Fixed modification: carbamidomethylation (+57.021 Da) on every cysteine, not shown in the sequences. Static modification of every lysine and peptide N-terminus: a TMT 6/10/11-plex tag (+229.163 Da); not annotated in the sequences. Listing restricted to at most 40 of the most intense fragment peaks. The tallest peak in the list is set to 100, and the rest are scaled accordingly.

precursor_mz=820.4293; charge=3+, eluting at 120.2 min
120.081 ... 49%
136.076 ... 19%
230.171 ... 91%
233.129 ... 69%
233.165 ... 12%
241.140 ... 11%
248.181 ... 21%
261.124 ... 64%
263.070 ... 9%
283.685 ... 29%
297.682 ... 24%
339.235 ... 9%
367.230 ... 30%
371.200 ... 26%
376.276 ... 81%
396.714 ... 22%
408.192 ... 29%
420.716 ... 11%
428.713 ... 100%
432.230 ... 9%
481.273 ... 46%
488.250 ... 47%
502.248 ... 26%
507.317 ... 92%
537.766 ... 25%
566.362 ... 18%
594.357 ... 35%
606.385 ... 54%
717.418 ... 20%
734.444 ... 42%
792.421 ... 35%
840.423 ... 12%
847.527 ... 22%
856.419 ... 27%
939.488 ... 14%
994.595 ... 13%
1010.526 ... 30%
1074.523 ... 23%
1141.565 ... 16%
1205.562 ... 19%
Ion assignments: y1 +K (376.276), y2 +M (507.317), y3 +V (606.385), y4 +Q (734.444), y5 +I (847.527), y6 +F (994.595), b1 +H (367.230), b2 +N (481.273), b2 2+ (241.140), b3 +I (594.357), b3 2+ (297.682), b4 2+ +M[Oxidation] (371.200), b5 +D (856.419), b5 2+ (428.713), b6 2+ +F (502.248), b7 +A (1074.523), b7 2+ (537.766), b8 +M (1205.562), y4-NH3 (717.418), b5-CH4SO (792.421), b6-CH4SO (939.488), b7-CH4SO (1010.526), b8-CH4SO (1141.565), a1 (339.235), a3 (566.362), int. PY-CO (233.129), int. PY (261.124), int. M[Oxidation]D (263.070), int. PYF (408.192), immonium F (120.081), immonium Y (136.076), intact tag (230.171)
Match: HNIM[Oxidation]DFAMPYFIQVMK (high, 99%)
Mods: oxidation on M4 | Molecular formula: C108[13C]8H177N23[15N]2O27S3 | Precursor mass error: +1.8 ppm | Intensity explained: 88% | Bond coverage: 14 of 15 | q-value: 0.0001 | Measured neutral mass: 2458.266 Da

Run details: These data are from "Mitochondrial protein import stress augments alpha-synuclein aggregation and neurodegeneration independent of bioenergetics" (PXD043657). Sample: Mus musculus. Recorded for this sample: material: spinal cord, Triton X-100 insoluble fraction; extract: 0.5% Triton X-100 insoluble fraction. The proteins were cleaved with trypsin. Mass spectrometer used: Orbitrap Fusion Lumos.